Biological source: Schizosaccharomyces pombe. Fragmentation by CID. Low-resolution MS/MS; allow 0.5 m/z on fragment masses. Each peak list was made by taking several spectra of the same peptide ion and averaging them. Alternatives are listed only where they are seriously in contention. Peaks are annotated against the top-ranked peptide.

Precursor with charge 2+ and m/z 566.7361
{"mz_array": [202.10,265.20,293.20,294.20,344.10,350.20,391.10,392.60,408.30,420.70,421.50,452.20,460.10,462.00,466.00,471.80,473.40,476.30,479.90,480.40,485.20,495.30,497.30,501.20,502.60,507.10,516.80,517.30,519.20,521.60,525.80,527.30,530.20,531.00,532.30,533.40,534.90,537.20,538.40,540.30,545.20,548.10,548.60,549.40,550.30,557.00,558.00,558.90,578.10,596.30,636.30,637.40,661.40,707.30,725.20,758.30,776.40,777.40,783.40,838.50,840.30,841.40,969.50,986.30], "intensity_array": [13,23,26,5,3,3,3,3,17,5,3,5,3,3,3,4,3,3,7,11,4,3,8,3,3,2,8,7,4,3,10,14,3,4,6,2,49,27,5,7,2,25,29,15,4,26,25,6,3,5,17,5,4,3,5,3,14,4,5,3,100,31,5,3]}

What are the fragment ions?
408.30: y3, 537.20: y4, 636.30: y5, 783.40: y6, 840.30: y7, 293.20: b2, 350.20: b3, 497.30: b4, 596.30: b5, 725.20: b6, 986.30: b8, 519.20: y4-H2O, 707.30: b6-H2O, 265.20: a2, 637.40: y5 13C, 841.40: y7 13C

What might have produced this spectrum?
YEGM(ox)VENM(ox)K 99%

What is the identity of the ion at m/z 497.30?
For m/z 497.30, the assignment is b4: the first 4 residues (YEGM), charge 1+.

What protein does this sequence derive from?
Checkpoint signal transducer rad24 (rad24, P42656), residues 22 to 30.

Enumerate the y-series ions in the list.
y3, y4, y5, y6 and y7.

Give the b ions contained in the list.
b2, b3, b4, b5, b6 and b8.